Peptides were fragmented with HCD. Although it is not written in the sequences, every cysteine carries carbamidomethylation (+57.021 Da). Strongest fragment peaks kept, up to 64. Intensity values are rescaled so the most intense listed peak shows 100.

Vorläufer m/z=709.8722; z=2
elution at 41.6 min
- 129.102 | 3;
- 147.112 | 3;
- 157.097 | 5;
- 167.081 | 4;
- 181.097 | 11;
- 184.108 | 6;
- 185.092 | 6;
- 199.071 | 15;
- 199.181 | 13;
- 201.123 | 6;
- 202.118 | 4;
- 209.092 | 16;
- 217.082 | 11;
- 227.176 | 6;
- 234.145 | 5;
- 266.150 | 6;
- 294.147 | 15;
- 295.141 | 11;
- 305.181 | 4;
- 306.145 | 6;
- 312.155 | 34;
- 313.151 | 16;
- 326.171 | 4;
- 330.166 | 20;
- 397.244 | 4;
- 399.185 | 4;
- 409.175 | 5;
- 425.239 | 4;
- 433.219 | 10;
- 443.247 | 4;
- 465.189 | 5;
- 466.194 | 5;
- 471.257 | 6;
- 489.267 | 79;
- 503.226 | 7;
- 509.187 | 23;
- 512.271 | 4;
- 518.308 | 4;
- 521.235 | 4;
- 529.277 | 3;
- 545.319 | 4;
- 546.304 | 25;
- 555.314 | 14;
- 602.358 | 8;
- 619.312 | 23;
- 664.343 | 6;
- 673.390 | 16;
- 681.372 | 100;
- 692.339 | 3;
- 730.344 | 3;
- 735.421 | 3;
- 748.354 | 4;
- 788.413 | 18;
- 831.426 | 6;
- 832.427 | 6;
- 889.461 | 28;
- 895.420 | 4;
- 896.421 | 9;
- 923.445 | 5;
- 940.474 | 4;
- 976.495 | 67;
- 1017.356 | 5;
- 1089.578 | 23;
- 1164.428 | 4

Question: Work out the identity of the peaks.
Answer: [(147.112, "y1 +K"), (234.145, "y2 +S"), (305.181, "y3 +A"), (489.267, "y5 +PS"), (602.358, "y6 +L"), (673.390, "y7 +A"), (788.413, "y8 +D"), (889.461, "y9 +T"), (976.495, "y10 +S"), (1089.578, "y11 +L"), (217.082, "b2 +Q(deam)S"), (330.166, "b3 +L"), (443.247, "b4 +L"), (129.102, "y1-H2O"), (471.257, "y5-H2O"), (199.071, "b2-H2O"), (312.155, "b3-H2O"), (425.239, "b4-H2O"), (512.271, "b5-H2O"), (157.097, "internal PS-CO"), (167.081, "internal PS-H2O"), (185.092, "internal PS"), (199.181, "internal LL-CO"), (201.123, "internal SL"), (227.176, "internal LL")]

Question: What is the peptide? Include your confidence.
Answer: Q(deam)SLLSTDALPSASK (prob. 99%)